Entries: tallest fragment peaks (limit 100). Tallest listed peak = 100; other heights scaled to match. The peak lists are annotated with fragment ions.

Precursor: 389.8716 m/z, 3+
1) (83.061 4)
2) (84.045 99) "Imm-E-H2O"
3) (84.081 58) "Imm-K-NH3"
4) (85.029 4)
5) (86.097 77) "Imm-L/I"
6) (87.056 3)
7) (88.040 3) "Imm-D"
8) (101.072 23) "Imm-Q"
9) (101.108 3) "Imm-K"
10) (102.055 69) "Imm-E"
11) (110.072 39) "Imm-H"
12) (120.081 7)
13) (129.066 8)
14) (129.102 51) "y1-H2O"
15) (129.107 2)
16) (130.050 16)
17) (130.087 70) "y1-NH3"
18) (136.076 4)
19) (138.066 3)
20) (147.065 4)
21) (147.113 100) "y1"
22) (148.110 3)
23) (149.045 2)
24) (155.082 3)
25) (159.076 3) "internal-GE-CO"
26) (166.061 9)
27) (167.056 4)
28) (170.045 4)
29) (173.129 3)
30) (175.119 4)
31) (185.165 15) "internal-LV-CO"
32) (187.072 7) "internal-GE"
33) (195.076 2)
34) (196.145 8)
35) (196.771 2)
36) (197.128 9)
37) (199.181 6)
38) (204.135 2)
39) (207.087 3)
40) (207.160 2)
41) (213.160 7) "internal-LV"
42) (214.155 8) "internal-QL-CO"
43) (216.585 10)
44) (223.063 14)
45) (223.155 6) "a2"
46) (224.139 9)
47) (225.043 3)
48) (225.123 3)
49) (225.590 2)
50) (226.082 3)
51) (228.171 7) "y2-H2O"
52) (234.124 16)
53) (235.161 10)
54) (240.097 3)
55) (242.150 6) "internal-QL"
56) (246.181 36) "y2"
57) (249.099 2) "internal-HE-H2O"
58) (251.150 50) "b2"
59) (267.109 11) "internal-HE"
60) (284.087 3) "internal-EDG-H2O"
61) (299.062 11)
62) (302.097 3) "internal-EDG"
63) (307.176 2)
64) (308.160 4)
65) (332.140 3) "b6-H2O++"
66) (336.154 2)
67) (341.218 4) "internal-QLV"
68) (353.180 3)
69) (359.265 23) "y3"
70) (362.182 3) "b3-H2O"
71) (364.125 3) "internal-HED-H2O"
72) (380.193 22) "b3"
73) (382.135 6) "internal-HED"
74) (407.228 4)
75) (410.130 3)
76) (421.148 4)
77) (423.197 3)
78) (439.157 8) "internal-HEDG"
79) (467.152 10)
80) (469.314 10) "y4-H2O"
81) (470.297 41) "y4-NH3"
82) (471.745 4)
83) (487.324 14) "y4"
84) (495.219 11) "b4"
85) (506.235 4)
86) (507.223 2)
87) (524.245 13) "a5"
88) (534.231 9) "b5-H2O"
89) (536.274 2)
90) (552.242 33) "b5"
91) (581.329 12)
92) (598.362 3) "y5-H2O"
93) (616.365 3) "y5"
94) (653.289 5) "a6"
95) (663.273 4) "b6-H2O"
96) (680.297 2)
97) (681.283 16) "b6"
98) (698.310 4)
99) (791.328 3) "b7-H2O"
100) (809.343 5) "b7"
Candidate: LHEDGEQLVK
Estimated probability: 0.99
Modifications: none | Chemical formula: C50H82N14O18 | Theoretical neutral mass: 1166.5932 Da | Precursor error: -0.2 ppm | Matched intensity: 78% | Backbone bonds with an ion: 8 of 9 | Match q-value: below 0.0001 | Source protein: Sterol carrier protein 2 (scp2a, A0A8P4K8Q8) | Protein positions: 437-446 | Measured neutral mass: 1166.593 Da | Order taken from the database: L1-H2

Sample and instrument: The biological material was derived from Dicentrarchus labrax. Conditions of this sample: material: liver; time: 85 days of feeding. Peptides were generated by digestion with trypsin. Spectra were acquired on Q Exactive.